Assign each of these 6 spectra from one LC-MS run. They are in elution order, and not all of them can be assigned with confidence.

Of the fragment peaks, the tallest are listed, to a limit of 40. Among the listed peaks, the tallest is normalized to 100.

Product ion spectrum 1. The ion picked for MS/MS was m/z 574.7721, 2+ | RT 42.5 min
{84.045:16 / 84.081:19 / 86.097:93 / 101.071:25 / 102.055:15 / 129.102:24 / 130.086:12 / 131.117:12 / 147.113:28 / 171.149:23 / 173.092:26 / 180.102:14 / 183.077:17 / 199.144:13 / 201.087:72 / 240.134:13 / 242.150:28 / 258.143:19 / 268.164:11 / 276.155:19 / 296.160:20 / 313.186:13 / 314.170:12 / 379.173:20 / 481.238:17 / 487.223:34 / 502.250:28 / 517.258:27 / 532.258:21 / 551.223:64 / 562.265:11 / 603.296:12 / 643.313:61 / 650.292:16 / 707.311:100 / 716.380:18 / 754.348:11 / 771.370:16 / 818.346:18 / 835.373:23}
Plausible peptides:
1) EALQGVGDM[Oxidation]GR (confident, 99%)
Chemical formula: C45H77N15O18S | Calculated mass: 1147.5292 Da | Error: +0.4 ppm | Intensity explained: 68% | Backbone bonds with an ion: 6 of 10 | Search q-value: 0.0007 | Source protein: Serum amyloid A-4 protein (SAA4, P35542) | Position in protein: 27-37 | Neutral mass: 1147.530 Da
Fragment ions:
m/z 84.05: Imm-E-H2O
m/z 86.10: Imm-L/I
m/z 101.07: Imm-Q
m/z 102.06: a1
m/z 173.09: a2
m/z 183.08: b2-H2O
m/z 201.09: b2
m/z 242.15: internal LQ
m/z 296.16: b3-H2O
m/z 313.19: internal ALQ
m/z 314.17: b3
m/z 379.17: y3
m/z 481.24: b5-H2O
m/z 487.22: y5-CH4SO
m/z 551.22: y5
m/z 643.31: y7-CH4SO
m/z 650.29: y6
m/z 707.31: y7
m/z 771.37: y8-CH4SO
m/z 818.35: y8-NH3
m/z 835.37: y8

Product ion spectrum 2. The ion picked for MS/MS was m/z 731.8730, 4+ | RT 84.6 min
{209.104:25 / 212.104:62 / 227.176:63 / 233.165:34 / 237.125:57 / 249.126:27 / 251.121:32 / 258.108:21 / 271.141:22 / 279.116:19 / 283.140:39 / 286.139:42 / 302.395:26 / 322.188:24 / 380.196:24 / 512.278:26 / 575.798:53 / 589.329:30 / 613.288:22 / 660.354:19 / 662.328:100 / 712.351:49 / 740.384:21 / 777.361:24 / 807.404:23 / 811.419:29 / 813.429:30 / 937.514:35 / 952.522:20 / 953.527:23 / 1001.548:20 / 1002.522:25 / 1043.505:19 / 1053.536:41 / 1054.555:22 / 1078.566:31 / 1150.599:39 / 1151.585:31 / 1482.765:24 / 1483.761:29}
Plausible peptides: none found
Neutral mass: 2923.463 Da

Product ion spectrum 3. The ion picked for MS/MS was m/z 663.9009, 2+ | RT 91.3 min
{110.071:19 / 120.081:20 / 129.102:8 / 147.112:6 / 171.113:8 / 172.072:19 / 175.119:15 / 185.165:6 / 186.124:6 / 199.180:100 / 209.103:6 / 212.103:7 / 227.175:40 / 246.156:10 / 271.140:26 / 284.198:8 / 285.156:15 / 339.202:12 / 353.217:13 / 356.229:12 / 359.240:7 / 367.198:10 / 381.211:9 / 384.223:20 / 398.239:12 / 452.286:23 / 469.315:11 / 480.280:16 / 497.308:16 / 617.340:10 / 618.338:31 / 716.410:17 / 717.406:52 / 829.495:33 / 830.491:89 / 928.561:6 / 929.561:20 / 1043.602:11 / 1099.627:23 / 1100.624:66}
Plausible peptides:
1) LLGNVLVC[Carbamidomethyl]VLAR (confident, 99%)
Chemical formula: C59H107N17O15S | Calculated mass: 1325.7853 Da | Error: +1.4 ppm | Intensity explained: 72% | Backbone bonds with an ion: 9 of 11 | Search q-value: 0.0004 | Source protein: Hemoglobin subunit delta (HBD, P02042) | Position in protein: 106-117 | Neutral mass: 1325.787 Da
Fragment ions:
m/z 171.11: internal LG
m/z 172.07: internal GN
m/z 175.12: y1
m/z 199.18: a2
m/z 227.18: b2
m/z 246.16: y2
m/z 271.14: internal GNV
m/z 284.20: b3
m/z 285.16: internal LGN
m/z 359.24: y3
m/z 381.21: b4-NH3
m/z 384.22: internal LGNV
m/z 398.24: b4
m/z 469.32: a5
m/z 480.28: b5-NH3
m/z 497.31: b5
m/z 618.34: y5
m/z 717.41: y6
m/z 830.49: y7
m/z 929.56: y8
m/z 1043.60: y9
m/z 1100.62: y10

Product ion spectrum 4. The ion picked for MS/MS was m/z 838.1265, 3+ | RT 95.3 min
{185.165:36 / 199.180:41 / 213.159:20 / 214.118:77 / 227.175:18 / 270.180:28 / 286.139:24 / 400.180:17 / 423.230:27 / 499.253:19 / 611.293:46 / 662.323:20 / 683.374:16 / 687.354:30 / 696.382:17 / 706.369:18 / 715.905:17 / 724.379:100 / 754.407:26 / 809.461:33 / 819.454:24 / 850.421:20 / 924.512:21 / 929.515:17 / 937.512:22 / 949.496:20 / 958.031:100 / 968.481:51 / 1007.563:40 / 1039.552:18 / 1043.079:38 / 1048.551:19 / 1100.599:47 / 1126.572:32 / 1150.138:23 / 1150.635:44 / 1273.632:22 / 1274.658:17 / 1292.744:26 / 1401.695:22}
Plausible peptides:
1) VNVDAVGGEALGRLLVVYPWTQR (confident, 99%)
Chemical formula: C114H182N32O32 | Calculated mass: 2511.3598 Da | Error: -0.8 ppm | Intensity explained: 44% | Backbone bonds with an ion: 11 of 22 | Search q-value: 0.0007 | Source protein: Hemoglobin subunit delta (HBD, P02042) | Position in protein: 19-41 | Neutral mass: 2511.358 Da
Fragment ions:
m/z 214.12: b2
m/z 286.14: internal VDA
m/z 400.18: internal NVDA
m/z 499.25: b5
m/z 687.35: y5
m/z 715.91: y11²⁺
m/z 850.42: y6
m/z 929.52: y16²⁺
m/z 949.50: y7
m/z 958.03: y17²⁺
m/z 1007.56: y18²⁺
m/z 1043.08: y19²⁺
m/z 1048.55: y8
m/z 1100.60: y20²⁺
m/z 1150.14: y21²⁺
m/z 1150.64: y21²⁺+i

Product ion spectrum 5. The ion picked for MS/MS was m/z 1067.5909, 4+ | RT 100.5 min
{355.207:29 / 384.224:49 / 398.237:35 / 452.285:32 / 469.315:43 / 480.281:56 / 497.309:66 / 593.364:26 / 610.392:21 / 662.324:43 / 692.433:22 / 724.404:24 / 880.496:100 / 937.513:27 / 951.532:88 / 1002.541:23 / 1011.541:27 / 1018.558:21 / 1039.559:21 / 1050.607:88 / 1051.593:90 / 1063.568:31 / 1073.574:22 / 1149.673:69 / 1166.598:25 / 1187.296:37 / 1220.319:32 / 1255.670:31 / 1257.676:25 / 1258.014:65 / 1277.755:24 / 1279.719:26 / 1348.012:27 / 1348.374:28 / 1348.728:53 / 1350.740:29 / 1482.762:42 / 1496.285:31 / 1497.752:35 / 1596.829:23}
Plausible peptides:
1) LLGNVLVC[Carbamidomethyl]VLAHHFGKEFTPPVQAAYQKVVAGVANALAHK (probable, 90%)
Chemical formula: C197H312N54O50S | Calculated mass: 4266.3252 Da | Error: +2.2 ppm | Intensity explained: 52% | Backbone bonds with an ion: 10 of 39 | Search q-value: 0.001 | Source protein: Hemoglobin subunit beta (HBB, P68871) | Position in protein: 106-145 | Neutral mass: 4266.334 Da
Fragment ions:
m/z 355.21: y3
m/z 384.22: internal LGNV
m/z 398.24: b4
m/z 469.32: a5
m/z 480.28: b5-NH3
m/z 497.31: b5
m/z 593.36: b6-NH3
m/z 610.39: b6
m/z 692.43: b7-NH3
m/z 724.40: y7
m/z 880.50: y9
m/z 951.53: y10
m/z 1050.61: y11
m/z 1149.67: y12
m/z 1257.68: y35³⁺
m/z 1258.01: y35³⁺+i
m/z 1277.76: y13

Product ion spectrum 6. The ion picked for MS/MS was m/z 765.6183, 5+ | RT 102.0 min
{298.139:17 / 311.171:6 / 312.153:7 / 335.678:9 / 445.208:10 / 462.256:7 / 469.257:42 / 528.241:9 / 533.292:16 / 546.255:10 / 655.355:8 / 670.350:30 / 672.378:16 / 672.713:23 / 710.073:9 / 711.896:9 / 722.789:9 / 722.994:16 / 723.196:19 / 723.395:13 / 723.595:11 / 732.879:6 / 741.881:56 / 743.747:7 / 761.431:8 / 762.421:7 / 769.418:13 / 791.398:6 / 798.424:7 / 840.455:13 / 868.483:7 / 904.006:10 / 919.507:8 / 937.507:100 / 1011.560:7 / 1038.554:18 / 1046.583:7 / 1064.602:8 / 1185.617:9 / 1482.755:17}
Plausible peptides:
1) VDPVNFKLLSHC[Carbamidomethyl]LLVTLAAHLPAEFTPAVHASLDK (probable, 90%)
Chemical formula: C176H279N45O48S | Calculated mass: 3823.0495 Da | Error: +1.5 ppm | Intensity explained: 68% | Backbone bonds with an ion: 13 of 34 | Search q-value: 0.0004 | Source protein: Hemoglobin subunit alpha (HBA1, P69905) | Position in protein: 94-128 | Neutral mass: 3823.055 Da
Fragment ions:
m/z 298.14: internal PAE
m/z 311.17: internal PVN
m/z 312.15: b3
m/z 335.68: y6²⁺
m/z 445.21: internal PAEF
m/z 462.26: y4
m/z 469.26: y9²⁺
m/z 533.29: y5
m/z 546.26: internal PAEFT
m/z 670.35: y6
m/z 732.88: y14-H2O²⁺
m/z 741.88: y14²⁺
m/z 743.75: b20³⁺
m/z 769.42: y7
m/z 798.42: y15²⁺
m/z 840.46: y8
m/z 868.48: b15²⁺
m/z 937.51: y9
m/z 1038.55: y10
m/z 1046.58: b19²⁺
m/z 1185.62: y11
m/z 1482.76: y14

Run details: Species sampled: Homo sapiens. Human fingertip amputations were treated with a silicone finger cap with a reservoir from which wound fluid was collected at regular intervals during regeneration. Wound fluid proteomes were profiled by gel-based LC-MS/MS to characterize four clinically defined regeneration phases (coagulation, hypergranulation, proliferation, epithelialization). Each wound fluid sample was separated on a gel and cut into several regions that were measured separately. The sample: material: wound fluid; clinical group: fingertip amputation wound; treatment: silicone finger cap. Proteins were digested with trypsin. Instrument of acquisition: Q Exactive HF.